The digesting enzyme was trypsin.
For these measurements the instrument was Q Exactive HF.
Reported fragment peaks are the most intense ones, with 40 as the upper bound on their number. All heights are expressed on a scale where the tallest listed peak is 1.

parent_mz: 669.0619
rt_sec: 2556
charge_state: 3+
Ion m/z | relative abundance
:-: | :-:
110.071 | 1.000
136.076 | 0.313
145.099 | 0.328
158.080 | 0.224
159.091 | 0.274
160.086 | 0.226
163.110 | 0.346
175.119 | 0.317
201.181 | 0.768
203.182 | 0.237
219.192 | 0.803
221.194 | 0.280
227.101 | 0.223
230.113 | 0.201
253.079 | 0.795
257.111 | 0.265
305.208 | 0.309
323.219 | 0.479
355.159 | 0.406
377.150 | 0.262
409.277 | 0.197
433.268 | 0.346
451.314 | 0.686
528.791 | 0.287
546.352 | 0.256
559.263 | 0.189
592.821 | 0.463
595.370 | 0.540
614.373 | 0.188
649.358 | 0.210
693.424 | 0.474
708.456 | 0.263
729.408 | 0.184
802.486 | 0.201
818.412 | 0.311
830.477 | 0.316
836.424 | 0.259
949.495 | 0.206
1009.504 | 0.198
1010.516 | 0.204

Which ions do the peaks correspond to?
y1 +K[iTRAQ8plex]: 451.314
y3 +SG: 595.370
y4 +I: 708.456
b1 +[iTRAQ8plex]-Q: 433.268
b2 +L: 546.352
b3 +F: 693.424
b4 +H: 830.477
b6^2 +PE: 528.791
b7^2 +Q: 592.821
b8^2 +L: 649.358
a4: 802.486
int PEQ: 355.159
immonium H: 110.071

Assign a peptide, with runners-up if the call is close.
- [iTRAQ8plex]-QLFHPEQLISGK[iTRAQ8plex] 99%

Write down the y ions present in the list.
y1, y3 and y4.

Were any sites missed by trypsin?
It has none.

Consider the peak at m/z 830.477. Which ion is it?
m/z 830.477 is identified as b4, representing the first 4 residues (QLFH), charge 1+.